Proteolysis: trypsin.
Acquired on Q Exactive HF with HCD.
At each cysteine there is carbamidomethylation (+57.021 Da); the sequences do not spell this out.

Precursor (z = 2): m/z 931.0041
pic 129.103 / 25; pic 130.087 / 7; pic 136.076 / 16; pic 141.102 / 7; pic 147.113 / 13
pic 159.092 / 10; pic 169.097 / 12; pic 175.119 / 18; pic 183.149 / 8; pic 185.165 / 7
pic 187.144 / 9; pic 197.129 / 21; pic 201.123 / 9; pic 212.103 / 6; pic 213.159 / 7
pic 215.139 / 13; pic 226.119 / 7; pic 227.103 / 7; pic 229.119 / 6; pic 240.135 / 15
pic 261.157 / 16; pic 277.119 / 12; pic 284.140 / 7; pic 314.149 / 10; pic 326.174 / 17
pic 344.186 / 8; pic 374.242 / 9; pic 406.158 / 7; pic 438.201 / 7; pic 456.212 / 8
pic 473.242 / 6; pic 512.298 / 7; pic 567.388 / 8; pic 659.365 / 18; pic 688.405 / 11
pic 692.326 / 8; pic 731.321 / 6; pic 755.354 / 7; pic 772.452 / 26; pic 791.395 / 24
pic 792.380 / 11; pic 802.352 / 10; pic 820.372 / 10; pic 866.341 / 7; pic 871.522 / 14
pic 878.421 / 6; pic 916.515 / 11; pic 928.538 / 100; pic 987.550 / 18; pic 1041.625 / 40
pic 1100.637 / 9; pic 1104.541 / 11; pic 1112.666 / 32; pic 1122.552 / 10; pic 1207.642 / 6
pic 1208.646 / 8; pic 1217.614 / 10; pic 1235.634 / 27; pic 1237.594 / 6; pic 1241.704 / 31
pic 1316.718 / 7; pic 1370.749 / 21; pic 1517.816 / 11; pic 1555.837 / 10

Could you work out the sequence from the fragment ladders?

From precursor m/z 931.0041 and charge 2+, the neutral mass comes to 1859.994 Da.

y ladder (C-terminus first), start = water + proton (19.018):
y1 175.119: +156.101 = R
y(n) 512.298: +337.179 = a gap of unknown composition
y(n) 659.365: +147.067 = F
y(n) 772.452: +113.087 = L/I
y(n) 871.522: +99.070 = V
y(n) 928.538: +57.016 = G
y(n) 1041.625: +113.087 = L/I
y(n) 1112.666: +71.041 = A
y(n) 1241.704: +129.038 = E
y(n) 1370.749: +129.045 = E
y(n) 1517.816: +147.067 = F
Difference between MH+ and the last y ion: 343.18 = a gap of unknown composition

Start at 1.007 (a proton) and follow the b series from the N-terminus:
b2 215.139: +214.132 = a gap that fits L/I + T (order open)
b3 344.186: +129.047 = E
b(n) 820.372: +476.186 = a gap of unknown composition

Combined: <gap 214.132>EFEEALGVLF<gap 337.179>R. These steps give only the mass of each gap. L = Leu or Ile.

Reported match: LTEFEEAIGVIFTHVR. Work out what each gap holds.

214.132 Da is LT, whose residues add up to 214.132.
337.179 Da is THV, whose residues add up to 337.175.
The peptide's calculated mass is 1859.978 Da.

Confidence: confident, 99%
Annotation: y1+ = 175.119; internal VI-CO = 185.165; a2+ = 187.144; b2-H2O+ = 197.129; internal VI = 213.159; b2+ = 215.139; internal EF = 277.119; b3-H2O+ = 326.174; b3+ = 344.186; b4-H2O+ = 473.242; y4+ = 512.298; y5+ = 659.365; b6-H2O+ = 731.321; y6+ = 772.452; a7+ = 792.380; b7+ = 820.372; y7+ = 871.522; y8+ = 928.538; y9+ = 1041.625; y10+ = 1112.666; y11+ = 1241.704; y12+ = 1370.749; y13+ = 1517.816